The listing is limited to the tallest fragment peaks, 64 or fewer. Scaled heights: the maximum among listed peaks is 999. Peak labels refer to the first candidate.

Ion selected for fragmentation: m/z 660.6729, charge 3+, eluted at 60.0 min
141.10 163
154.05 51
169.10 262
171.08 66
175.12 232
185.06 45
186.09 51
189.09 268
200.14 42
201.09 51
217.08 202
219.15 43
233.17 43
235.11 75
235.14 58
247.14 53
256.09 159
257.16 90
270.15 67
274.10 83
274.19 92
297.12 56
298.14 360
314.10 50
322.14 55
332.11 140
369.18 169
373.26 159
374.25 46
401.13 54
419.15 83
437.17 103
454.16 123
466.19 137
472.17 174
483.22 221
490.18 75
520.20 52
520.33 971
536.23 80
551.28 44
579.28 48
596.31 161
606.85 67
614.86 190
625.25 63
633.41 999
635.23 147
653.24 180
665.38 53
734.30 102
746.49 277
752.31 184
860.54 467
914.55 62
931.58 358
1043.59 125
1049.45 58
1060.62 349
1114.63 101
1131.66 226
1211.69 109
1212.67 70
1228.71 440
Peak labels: 141.10 [internal PA-CO], 169.10 [internal PA], 175.12 [y1], 186.09 [internal AN], 189.09 [a2], 201.09 [internal AE], 217.08 [b2], 219.15 [internal FV-CO], 235.11 [internal AY], 247.14 [internal FV], 256.09 [internal DSA-H2O], 257.16 [y2-NH3], 274.10 [internal DSA], 274.19 [y2], 298.14 [internal PAE], 314.10 [b3-H2O], 322.14 [internal SAY], 332.11 [b3], 369.18 [internal PAEA], 373.26 [y3], 401.13 [b4-H2O], 419.15 [b4], 437.17 [internal DSAY], 472.17 [b5-H2O], 483.22 [internal PAEAN], 490.18 [b5], 520.33 [y4], 596.31 [internal PAEANL], 614.86 [y11^2+], 625.25 [a6], 633.41 [y5], 635.23 [b6-H2O], 653.24 [b6], 734.30 [b7-H2O], 746.49 [y6], 752.31 [b7], 860.54 [y7], 914.55 [y8-NH3], 931.58 [y8], 1043.59 [y9-NH3], 1049.45 [b10], 1060.62 [y9], 1114.63 [y10-NH3], 1131.66 [y10], 1211.69 [y11-NH3], 1228.71 [y11]
First choice: SEDSAYVPAEANLIFVVR
Est. probability: 0.99
Modified residues: none
Formula: C89H138N22O29
Precursor mass error: -1.6 ppm
Source protein: 60S ribosomal protein L7 (FUG_LOCUS477604, A0A4E9EIP7)
Residues: 118-135
Neutral mass: 1978.997 Da
Residues the ladder does not order: S1-E2

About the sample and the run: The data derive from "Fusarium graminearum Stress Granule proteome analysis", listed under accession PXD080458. The specimen is from Fusarium graminearum. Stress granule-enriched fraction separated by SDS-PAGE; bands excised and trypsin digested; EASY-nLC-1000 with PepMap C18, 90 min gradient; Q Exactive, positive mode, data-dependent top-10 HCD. Sample conditions: extract: stress granule-enriched fraction. The protease here was trypsin. For these measurements the instrument was Q Exactive.